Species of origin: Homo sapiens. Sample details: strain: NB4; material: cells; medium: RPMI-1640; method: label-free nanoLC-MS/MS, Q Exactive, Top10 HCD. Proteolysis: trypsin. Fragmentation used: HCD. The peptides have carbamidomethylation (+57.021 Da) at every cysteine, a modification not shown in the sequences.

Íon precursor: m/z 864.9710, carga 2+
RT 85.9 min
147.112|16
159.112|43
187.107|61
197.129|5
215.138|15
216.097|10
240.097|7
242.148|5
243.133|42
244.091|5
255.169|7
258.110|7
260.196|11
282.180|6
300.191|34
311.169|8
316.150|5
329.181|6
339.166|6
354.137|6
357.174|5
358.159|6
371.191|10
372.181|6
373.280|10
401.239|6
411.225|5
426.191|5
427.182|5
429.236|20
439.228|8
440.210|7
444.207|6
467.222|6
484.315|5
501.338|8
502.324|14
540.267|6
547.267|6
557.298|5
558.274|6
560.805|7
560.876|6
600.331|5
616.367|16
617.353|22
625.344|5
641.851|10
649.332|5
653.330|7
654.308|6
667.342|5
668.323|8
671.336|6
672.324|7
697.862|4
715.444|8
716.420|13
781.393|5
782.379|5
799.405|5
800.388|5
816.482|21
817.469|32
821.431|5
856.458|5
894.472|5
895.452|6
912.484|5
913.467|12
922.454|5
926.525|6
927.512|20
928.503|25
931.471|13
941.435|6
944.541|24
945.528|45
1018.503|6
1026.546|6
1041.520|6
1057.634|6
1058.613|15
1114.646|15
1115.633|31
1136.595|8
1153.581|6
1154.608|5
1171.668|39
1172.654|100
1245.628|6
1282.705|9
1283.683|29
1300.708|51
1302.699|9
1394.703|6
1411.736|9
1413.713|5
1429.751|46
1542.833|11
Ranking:
1. SVIEQGGIQTVDQ(deam)LIK, probability 99%
Modified residues: deamidation on Q13; Elemental formula: C75H129N19O27; Calculated mass: 1727.9305 Da; Cleavages seen: 14 of 15; Source protein: Programmed cell death 6-interacting protein (PDCD6IP, Q8WUM4); Protein positions: 423-438; Species: Homo sapiens; Observed mass: 1727.927 Da; Residues the ladder does not order: S1-V2
Assignments: 1172.654 y(11), 187.107 b(2), 1300.708 y(12), 1429.751 y(13), 945.528 y(8), 159.112 a(2), 243.133 int IE, 300.191 b(3), 817.469 y(7), 1115.633 y(10), 1283.683 y(12)-NH3, 928.503 y(8)-NH3, 617.353 y(5), 429.236 b(4), 927.512 y(8)-H2O, 147.112 y(1), 1058.613 y(9), 215.138 int IE-CO, 502.324 y(4), 716.420 y(6), 260.196 y(2), 1542.833 y(14), 373.280 y(3), 371.191 int IEQ, 641.851 y(12)-H2O 2+, 1411.736 y(13)-H2O, 1282.705 y(12)-H2O, 311.169 int QTV-H2O, 653.330 b(7)-H2O, 240.097 int EQ-H2O, 258.110 int EQ, 654.308 b(7)-NH3, 329.181 int QTV, 282.180 b(3)-H2O, 895.452 b(9)-NH3, 401.239 a(4), 358.159 int DQ(deam)L, 671.336 b(7), 540.267 b(5)-NH3, 444.207 int QTVD, 316.150 int TVD, 856.458 precursor-NH3 2+, 557.298 b(5), 242.148 int IQ, 912.484 b(9), 894.472 b(9)-H2O, 600.331 y(5)-NH3, 411.225 b(4)-H2O, 484.315 y(4)-H2O